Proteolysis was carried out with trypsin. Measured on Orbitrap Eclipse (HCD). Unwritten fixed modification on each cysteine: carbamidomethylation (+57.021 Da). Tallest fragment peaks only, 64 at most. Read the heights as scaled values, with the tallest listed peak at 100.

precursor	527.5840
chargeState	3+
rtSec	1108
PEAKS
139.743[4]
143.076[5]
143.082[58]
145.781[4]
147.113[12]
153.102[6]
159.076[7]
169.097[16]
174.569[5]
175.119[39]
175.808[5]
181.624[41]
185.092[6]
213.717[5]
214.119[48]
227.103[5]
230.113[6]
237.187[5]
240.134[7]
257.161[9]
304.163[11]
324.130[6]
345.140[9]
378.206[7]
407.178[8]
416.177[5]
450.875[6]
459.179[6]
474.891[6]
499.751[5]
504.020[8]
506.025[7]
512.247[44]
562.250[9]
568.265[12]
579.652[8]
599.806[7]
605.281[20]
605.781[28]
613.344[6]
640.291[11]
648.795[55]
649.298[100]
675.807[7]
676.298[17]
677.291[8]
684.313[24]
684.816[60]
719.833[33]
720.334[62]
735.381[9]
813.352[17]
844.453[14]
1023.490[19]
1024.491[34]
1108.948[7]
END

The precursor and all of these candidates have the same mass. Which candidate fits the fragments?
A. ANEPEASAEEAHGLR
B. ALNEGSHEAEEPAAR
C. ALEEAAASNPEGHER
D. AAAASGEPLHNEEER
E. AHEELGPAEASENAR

D fits best. The b and y ions that match come to 1 for A, 1 for B, 2 for C, 14 for D and 1 for E.

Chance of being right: 99%
Fragment annotation:
- b2, 143.082
- int. AS, 159.076
- y1, 175.119
- b3, 214.119
- int. EP, 227.103
- int. AAS, 230.113
- y2, 304.163
- int. ASGE, 345.140
- y6^2+, 407.178
- y3-17, 416.177
- y8^2+, 512.247
- y4, 562.250
- y10^2+, 605.281
- y10^2+ iso1, 605.781
- y11^2+, 648.795
- y12-17^2+, 675.807
- y5, 676.298
- y12^2+, 684.313
- y13^2+, 719.833
- int. PLHNEE, 720.334
- y6, 813.352
- y8, 1023.490